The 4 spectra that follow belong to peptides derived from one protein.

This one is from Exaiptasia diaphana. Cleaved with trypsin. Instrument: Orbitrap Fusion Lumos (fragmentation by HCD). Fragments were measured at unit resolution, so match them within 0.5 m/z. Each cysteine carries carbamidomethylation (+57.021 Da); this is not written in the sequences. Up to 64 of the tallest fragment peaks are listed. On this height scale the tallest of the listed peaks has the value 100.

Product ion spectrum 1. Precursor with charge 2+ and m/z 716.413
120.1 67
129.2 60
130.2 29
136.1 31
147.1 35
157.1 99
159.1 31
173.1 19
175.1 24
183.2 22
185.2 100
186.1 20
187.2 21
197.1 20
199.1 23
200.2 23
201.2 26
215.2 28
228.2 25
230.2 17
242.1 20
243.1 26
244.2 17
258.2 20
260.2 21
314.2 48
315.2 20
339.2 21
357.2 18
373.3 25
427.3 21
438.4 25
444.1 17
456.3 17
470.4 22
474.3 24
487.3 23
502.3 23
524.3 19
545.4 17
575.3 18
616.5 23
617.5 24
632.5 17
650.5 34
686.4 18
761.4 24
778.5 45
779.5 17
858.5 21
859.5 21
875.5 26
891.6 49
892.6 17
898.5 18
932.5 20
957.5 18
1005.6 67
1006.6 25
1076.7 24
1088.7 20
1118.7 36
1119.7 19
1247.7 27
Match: ALELNLQYNLLK
Est. probability: 0.99
Runners-up: none
Fragment matches:
120.1 67 ?
129.2 60 y1-H2O
130.2 29 ?
136.1 31 immonium Y
147.1 35 y1
157.1 99 a2
159.1 31 ?
173.1 19 ?
175.1 24 ?
183.2 22 ?
185.2 100 b2
186.1 20 ?
187.2 21 ?
197.1 20 ?
199.1 23 ?
200.2 23 ?
201.2 26 ?
215.2 28 ?
228.2 25 ?
230.2 17 ?
242.1 20 ?
243.1 26 ?
244.2 17 ?
258.2 20 ?
260.2 21 y2
314.2 48 b3
315.2 20 ?
339.2 21 ?
357.2 18 ?
373.3 25 y3
427.3 21 b4
438.4 25 ?
444.1 17 ?
456.3 17 ?
470.4 22 y4-NH3
474.3 24 ?
487.3 23 y4
502.3 23 ?
524.3 19 b5-NH3
545.4 17 ?
575.3 18 ?
616.5 23 ?
617.5 24 ?
632.5 17 y5-H2O
650.5 34 y5
686.4 18 ?
761.4 24 y6-NH3
778.5 45 y6
779.5 17 y6 M+1
858.5 21 ?
859.5 21 ?
875.5 26 ?
891.6 49 y7
892.6 17 y7 M+1
898.5 18 ?
932.5 20 ?
957.5 18 ?
1005.6 67 y8
1006.6 25 y8 M+1
1076.7 24 ?
1088.7 20 ?
1118.7 36 y9
1119.7 19 y9 M+1
1247.7 27 y10

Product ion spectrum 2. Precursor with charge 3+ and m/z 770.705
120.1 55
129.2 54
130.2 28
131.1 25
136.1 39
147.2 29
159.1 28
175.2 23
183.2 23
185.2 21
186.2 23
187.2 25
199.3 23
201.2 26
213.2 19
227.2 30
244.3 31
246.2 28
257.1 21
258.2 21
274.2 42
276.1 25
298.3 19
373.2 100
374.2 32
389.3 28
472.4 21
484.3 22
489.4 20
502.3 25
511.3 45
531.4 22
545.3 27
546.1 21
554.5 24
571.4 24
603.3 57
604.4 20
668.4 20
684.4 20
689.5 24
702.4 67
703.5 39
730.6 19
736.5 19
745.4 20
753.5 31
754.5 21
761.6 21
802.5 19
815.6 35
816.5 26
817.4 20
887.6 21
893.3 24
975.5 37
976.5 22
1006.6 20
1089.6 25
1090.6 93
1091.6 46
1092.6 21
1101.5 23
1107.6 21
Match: ICLDKDFNTIDCIVTEPEK
Est. probability: 0.99
Runners-up: none
Fragment matches:
120.1 55 immonium F
129.2 54 y1-H2O
130.2 28 ?
131.1 25 ?
136.1 39 ?
147.2 29 y1
159.1 28 ?
175.2 23 ?
183.2 23 ?
185.2 21 ?
186.2 23 ?
187.2 25 y3(2+)
199.3 23 ?
201.2 26 ?
213.2 19 ?
227.2 30 ?
244.3 31 ?
246.2 28 a2
257.1 21 ?
258.2 21 ?
274.2 42 b2
276.1 25 y2
298.3 19 ?
373.2 100 y3
374.2 32 y3 M+1
389.3 28 ?
472.4 21 ?
484.3 22 b4-H2O or y4-H2O
489.4 20 ?
502.3 25 y4 or b4
511.3 45 ?
531.4 22 ?
545.3 27 ?
546.1 21 ?
554.5 24 b9(2+)
571.4 24 ?
603.3 57 y5
604.4 20 y5 M+1
668.4 20 b11(2+)
684.4 20 y6-H2O
689.5 24 ?
702.4 67 y6
703.5 39 y6 M+1
730.6 19 ?
736.5 19 ?
745.4 20 b6
753.5 31 ?
754.5 21 ?
761.6 21 ?
802.5 19 ?
815.6 35 y7
816.5 26 ?
817.4 20 ?
887.6 21 ?
893.3 24 ?
975.5 37 y8
976.5 22 y8 M+1
1006.6 20 b8
1089.6 25 ?
1090.6 93 y9
1091.6 46 y9 M+1
1092.6 21 ?
1101.5 23 ?
1107.6 21 b9

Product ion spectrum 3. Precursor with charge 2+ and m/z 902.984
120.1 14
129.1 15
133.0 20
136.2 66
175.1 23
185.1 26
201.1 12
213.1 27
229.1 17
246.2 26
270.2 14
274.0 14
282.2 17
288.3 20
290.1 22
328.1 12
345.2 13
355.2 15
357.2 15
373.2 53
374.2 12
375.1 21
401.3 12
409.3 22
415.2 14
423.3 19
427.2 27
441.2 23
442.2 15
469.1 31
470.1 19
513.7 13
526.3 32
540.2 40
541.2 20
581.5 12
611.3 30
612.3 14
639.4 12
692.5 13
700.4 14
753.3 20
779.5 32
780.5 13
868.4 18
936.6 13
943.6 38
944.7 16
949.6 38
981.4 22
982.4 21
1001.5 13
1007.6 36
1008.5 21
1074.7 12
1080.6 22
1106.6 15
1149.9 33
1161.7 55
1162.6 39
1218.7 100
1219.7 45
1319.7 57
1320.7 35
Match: VICLTGPDGLSYLAGIR
Est. probability: 0.99
Runners-up: none
Fragment matches:
120.1 14 ?
129.1 15 ?
133.0 20 ?
136.2 66 immonium Y
175.1 23 y1
185.1 26 a2
201.1 12 ?
213.1 27 b2
229.1 17 ?
246.2 26 ?
270.2 14 y2-H2O
274.0 14 ?
282.2 17 ?
288.3 20 y2
290.1 22 ?
328.1 12 y3-NH3
345.2 13 a3 or y3
355.2 15 b3-H2O
357.2 15 ?
373.2 53 b3
374.2 12 b3 M+1
375.1 21 ?
401.3 12 ?
409.3 22 ?
415.2 14 ?
423.3 19 ?
427.2 27 ?
441.2 23 ?
442.2 15 ?
469.1 31 ?
470.1 19 ?
513.7 13 ?
526.3 32 ?
540.2 40 ?
541.2 20 ?
581.5 12 y11(2+)
611.3 30 ?
612.3 14 ?
639.4 12 ?
692.5 13 y6
700.4 14 ?
753.3 20 ?
779.5 32 y7
780.5 13 y7 M+1
868.4 18 ?
936.6 13 ?
943.6 38 ?
944.7 16 ?
949.6 38 y9
981.4 22 ?
982.4 21 ?
1001.5 13 ?
1007.6 36 ?
1008.5 21 ?
1074.7 12 ?
1080.6 22 ?
1106.6 15 ?
1149.9 33 ?
1161.7 55 y11
1162.6 39 y11 M+1
1218.7 100 y12
1219.7 45 y12 M+1
1319.7 57 y13
1320.7 35 y13 M+1

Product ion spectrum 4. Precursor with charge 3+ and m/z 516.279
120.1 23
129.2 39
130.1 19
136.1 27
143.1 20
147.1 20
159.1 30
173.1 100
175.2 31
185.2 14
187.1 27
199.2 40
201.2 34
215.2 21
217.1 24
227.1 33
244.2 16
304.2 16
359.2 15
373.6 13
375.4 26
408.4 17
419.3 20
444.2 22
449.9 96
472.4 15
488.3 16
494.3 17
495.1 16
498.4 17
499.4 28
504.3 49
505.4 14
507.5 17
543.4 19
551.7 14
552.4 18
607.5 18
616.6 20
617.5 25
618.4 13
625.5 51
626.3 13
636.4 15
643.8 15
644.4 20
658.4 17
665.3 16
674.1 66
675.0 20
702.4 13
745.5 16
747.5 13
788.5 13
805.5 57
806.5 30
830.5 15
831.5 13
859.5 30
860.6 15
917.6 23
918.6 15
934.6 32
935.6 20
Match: SLPFDKNQIESLR
Est. probability: 0.99
Runners-up: none
Fragment matches:
120.1 23 immonium F
129.2 39 ?
130.1 19 ?
136.1 27 ?
143.1 20 ?
147.1 20 ?
159.1 30 ?
173.1 100 a2
175.2 31 y1
185.2 14 ?
187.1 27 ?
199.2 40 ?
201.2 34 b2
215.2 21 ?
217.1 24 ?
227.1 33 ?
244.2 16 ?
304.2 16 ?
359.2 15 ?
373.6 13 y6(2+)
375.4 26 y3
408.4 17 ?
419.3 20 ?
444.2 22 ?
449.9 96 y11(3+)
472.4 15 ?
488.3 16 ?
494.3 17 y8(2+)
495.1 16 ?
498.4 17 ?
499.4 28 ?
504.3 49 y4
505.4 14 y4 M+1
507.5 17 ?
543.4 19 ?
551.7 14 ?
552.4 18 ?
607.5 18 ?
616.6 20 ?
617.5 25 y5
618.4 13 y5 M+1
625.5 51 y10(2+)
626.3 13 ?
636.4 15 ?
643.8 15 ?
644.4 20 ?
658.4 17 ?
665.3 16 ?
674.1 66 y11(2+)
675.0 20 ?
702.4 13 ?
745.5 16 y6
747.5 13 ?
788.5 13 ?
805.5 57 ?
806.5 30 ?
830.5 15 ?
831.5 13 ?
859.5 30 y7
860.6 15 y7 M+1
917.6 23 ?
918.6 15 ?
934.6 32 ?
935.6 20 ?

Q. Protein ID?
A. Uncharacterized protein (A0A913X015).

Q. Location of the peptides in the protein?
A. SLPFDKNQIESLR (95-107), ALELNLQYNLLK (156-167), VICLTGPDGLSYLAGIR (201-217), ICLDKDFNTIDCIVTEPEK (218-236).

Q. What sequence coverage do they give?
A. Sequence coverage is 24% (61 of 249 residues).